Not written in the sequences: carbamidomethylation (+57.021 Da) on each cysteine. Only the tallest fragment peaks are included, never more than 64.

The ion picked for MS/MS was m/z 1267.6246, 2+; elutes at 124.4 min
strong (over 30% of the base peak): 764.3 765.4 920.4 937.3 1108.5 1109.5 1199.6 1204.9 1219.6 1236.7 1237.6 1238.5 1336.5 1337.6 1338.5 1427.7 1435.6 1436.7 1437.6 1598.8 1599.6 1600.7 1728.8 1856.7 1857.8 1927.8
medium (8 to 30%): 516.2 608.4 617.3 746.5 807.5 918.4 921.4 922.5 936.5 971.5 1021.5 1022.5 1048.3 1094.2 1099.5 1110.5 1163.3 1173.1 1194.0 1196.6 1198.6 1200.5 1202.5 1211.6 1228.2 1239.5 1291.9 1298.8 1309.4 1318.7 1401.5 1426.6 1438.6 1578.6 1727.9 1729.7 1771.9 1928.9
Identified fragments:
m/z 516.2: y4
m/z 608.4: b5
m/z 617.3: y5
m/z 764.3: y6
m/z 807.5: b8
m/z 918.4: b9-H2O
m/z 920.4: y8
m/z 921.4: y8 isotope
m/z 936.5: b9
m/z 1021.5: y9
m/z 1099.5: b10
m/z 1108.5: y10
m/z 1198.6: b11
m/z 1237.6: y11
m/z 1238.5: y11 isotope
m/z 1336.5: y12
m/z 1426.6: b13
m/z 1435.6: y13
m/z 1598.8: y14
m/z 1599.6: y14 isotope
m/z 1727.9: y15
Peptide call: IK[Label:13C(6)15N(2)]WGDAGAEYVVESTGVFTTMEK[Label:13C(6)15N(2)] - confident
Calculated mass: 2533.2381 Da | Matched intensity: 36% | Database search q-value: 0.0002 | From protein: Glyceraldehyde-3-phosphate dehydrogenase (GAPDH, P04406) | Protein positions: 85-107 | Organism: Homo sapiens | Observed mass: 2533.235 Da

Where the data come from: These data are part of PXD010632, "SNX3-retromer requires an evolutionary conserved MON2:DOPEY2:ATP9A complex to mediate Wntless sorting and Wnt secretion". Sample: Homo sapiens. Experimental condition: strain: RPE-1; material: cell lysate; extract: GFP nanotrap immunoprecipitation; silac channels: GFP (light), GFP-SNX3 (medium), GFP-SNX12 (heavy). The proteins underwent trypsin digestion. The mass spectrometer used was LTQ Orbitrap Velos, with CID as the fragmentation method. Low-resolution MS/MS; allow 0.5 m/z on fragment masses.